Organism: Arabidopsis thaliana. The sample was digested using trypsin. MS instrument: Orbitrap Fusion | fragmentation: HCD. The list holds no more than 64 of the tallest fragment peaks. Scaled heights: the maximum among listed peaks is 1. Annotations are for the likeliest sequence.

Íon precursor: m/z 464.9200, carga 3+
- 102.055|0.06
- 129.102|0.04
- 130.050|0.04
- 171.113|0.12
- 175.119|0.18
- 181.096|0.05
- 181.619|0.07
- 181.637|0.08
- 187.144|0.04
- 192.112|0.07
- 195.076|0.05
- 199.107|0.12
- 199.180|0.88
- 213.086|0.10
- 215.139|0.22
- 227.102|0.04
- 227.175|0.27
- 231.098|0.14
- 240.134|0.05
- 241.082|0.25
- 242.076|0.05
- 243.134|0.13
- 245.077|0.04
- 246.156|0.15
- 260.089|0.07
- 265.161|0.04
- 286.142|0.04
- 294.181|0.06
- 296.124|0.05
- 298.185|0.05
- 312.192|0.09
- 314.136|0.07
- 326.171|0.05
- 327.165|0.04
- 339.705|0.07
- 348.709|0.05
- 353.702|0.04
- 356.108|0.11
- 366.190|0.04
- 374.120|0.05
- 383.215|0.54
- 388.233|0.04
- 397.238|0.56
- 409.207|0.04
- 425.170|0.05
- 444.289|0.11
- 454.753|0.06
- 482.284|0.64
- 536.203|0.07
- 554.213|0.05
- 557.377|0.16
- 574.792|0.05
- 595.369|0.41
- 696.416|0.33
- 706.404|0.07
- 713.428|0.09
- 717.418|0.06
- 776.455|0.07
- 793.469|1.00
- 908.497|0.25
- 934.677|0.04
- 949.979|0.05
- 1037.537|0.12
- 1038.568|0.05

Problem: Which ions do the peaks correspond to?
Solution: imm(E) at 102.055, internal PT-CO at 171.113, y1 at 175.119, internal PT-H2O at 181.096, internal TL-CO at 187.144, y3++ at 192.112, internal PT at 199.107, a2 at 199.180, internal DP at 213.086, internal TL at 215.139, b2 at 227.175, internal LE at 243.134, internal ED at 245.077, y2 at 246.156, internal PTL-H2O at 294.181, internal DPT-H2O at 296.124, y5++ at 298.185, internal PTL at 312.192, internal DPT at 314.136, y6-H2O++ at 339.705, y6++ at 348.709, internal EED-H2O at 356.108, y3-NH3 at 366.190, internal EED at 374.120, y3 at 383.215, y7-H2O++ at 388.233, y7++ at 397.238, y8++ at 454.753, y4 at 482.284, y10-H2O++ at 574.792, y5 at 595.369, y6 at 696.416, y7 at 793.469, y8 at 908.497, y9 at 1037.537

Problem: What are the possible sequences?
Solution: LLEEDPTLVHAR
Certainty: 99%